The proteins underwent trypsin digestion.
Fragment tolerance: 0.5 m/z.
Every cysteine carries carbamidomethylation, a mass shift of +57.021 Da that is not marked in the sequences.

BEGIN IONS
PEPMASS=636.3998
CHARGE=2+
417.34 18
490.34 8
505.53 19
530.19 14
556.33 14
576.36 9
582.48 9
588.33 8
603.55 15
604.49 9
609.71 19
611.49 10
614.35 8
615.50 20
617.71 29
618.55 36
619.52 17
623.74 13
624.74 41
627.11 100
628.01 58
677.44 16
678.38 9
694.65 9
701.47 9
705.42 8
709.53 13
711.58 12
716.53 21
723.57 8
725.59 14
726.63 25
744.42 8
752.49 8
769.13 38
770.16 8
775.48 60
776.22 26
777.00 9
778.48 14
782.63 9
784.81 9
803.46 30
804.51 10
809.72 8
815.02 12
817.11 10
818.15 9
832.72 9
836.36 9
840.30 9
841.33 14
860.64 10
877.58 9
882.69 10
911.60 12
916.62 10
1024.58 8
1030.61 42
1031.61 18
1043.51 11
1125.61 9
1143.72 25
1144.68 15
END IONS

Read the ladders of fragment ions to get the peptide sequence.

The precursor is at m/z 636.3998, its charge is 2+, and its neutral mass is 1270.785 Da.

From the C-terminus, the y series, with water plus one proton (19.018) as its origin:
y 490.34: +471.32 = residues not identified by this step
y 716.53: +226.19 = a gap that could be E + P, or L/I + L/I
y 803.46: +86.93 = S
y 916.62: +113.16 = L/I
y 1030.61: +113.99 = N
y 1143.72: +113.11 = L/I
Delta mass, final y ion to intact peptide (MH+): 128.07 = K/Q

b series from the N-terminal end, starting value H+ (1.007):
b 556.33: +555.32 = residues not identified by this step
b 782.63: +226.30 = a gap that could be E + P, or L/I + L/I
b 911.60: +128.97 = E
b 1024.58: +112.98 = L/I
b 1125.61: +101.03 = T
MH+ - H2O - last b ion: 128.17 = K/Q

What the steps support is (K/Q)LNLS(226.30 Da)ELT(K/Q); they leave the rest open. Leu and Ile weigh the same, so both are written L.

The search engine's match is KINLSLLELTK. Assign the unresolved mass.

226.30 = LL (calculated 226.168)
Its calculated mass is 1270.786 Da, and the precursor gives 1270.785.

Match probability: 99%
Labelled peaks:
y4: 490.34
y6 +LL: 716.53
y7 +S: 803.46
y8 +L: 916.62
y9 +N: 1030.61
y10 +I: 1143.72
b5: 556.33
b7 +LL: 782.63
b8 +E: 911.60
b9 +L: 1024.58
b10 +T: 1125.61
parent-H2O(2+): 627.11
y7 isotope: 804.51
y9 isotope: 1031.61
y10 isotope: 1144.68